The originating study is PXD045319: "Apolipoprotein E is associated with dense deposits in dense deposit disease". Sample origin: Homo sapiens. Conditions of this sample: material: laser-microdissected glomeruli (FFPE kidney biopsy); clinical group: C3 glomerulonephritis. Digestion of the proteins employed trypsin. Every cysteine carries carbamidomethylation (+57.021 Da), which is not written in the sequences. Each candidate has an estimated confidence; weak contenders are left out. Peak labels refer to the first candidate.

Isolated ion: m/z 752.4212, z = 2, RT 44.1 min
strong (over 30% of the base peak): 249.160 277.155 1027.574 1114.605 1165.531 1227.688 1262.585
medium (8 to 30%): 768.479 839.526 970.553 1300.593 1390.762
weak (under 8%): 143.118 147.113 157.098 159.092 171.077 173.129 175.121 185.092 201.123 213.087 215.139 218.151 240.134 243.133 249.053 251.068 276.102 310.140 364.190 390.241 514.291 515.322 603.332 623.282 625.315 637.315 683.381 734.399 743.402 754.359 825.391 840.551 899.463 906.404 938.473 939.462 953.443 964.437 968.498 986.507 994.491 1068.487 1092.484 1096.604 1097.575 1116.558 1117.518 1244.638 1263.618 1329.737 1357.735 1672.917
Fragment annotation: 147.11 -> y1; 218.15 -> y2; 515.32 -> y5; 768.48 -> y7; 970.55 -> y9; 1027.57 -> y10; 514.29 -> y10²⁺; 1114.61 -> y11; 1227.69 -> y12; 1390.76 -> y13; 277.16 -> b2; 390.24 -> b3; 1357.74 -> b13; 201.12 -> y2-NH3; 1096.60 -> y11-H2O; 1097.58 -> y11-NH3; 249.16 -> a2; 1329.74 -> a13; 157.10 -> int(PS-CO); 185.09 -> int(PS); 276.10 -> int(SGM); 364.19 -> int(YIS)
Interpretation: IYISGMAPRPSLAK
Confidence in the match: very strong
Also possible: nothing close
Calculated mass: 1502.8279 Da; Precursor mass error: -0.0 ppm; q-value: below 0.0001; Observed mass: 1502.828 Da